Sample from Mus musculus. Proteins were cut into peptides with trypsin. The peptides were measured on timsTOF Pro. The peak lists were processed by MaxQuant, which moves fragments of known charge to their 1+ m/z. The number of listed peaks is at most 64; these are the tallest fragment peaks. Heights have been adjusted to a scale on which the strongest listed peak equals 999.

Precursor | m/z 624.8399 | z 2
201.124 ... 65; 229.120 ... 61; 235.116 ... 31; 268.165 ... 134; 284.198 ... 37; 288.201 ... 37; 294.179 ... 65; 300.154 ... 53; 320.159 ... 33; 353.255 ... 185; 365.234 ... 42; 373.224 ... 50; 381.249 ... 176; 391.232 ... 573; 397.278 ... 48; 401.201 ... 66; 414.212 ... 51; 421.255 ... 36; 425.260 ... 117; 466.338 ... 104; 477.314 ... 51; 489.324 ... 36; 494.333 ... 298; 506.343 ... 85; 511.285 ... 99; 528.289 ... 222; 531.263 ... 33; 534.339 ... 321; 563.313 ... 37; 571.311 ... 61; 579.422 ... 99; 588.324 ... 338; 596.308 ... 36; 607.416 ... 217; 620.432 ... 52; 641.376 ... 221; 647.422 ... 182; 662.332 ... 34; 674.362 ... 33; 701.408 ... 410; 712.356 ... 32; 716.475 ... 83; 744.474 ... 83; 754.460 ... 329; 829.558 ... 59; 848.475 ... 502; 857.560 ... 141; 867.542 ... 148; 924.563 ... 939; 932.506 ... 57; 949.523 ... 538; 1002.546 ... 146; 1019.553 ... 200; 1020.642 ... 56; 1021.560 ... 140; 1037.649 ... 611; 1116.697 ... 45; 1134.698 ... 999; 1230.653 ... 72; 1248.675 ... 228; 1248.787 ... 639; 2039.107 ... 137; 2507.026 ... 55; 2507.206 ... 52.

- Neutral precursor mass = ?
  1247.665 Da; that is (m/z − 1.00728) times 2.

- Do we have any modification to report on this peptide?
  Modifications to report: none.

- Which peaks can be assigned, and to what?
  a2 (201.124); b2 (229.120); y2 (288.201); b3 (300.154); int. ATF (320.159); b4 (401.201); int. LYH (414.212); y3 (425.260); y4 (588.324); y5 (701.408); y6 (848.475); y7 (949.523); y8-H2O (1002.546); prec (1248.675)

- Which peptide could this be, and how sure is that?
  DLATFLYHLR, probability 99%

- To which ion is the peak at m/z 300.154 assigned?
  m/z 300.154 is assigned as b3, that is, the first 3 residues (DLA), charge 1+.

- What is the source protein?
  Solute carrier family 12 member 6 (Slc12a6, Q924N4), residues 959 to 968; number of other genes with the same peptide: 1.

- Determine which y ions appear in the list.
  y2, y3, y4, y5, y6 and y7.

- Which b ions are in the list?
  b2, b3 and b4.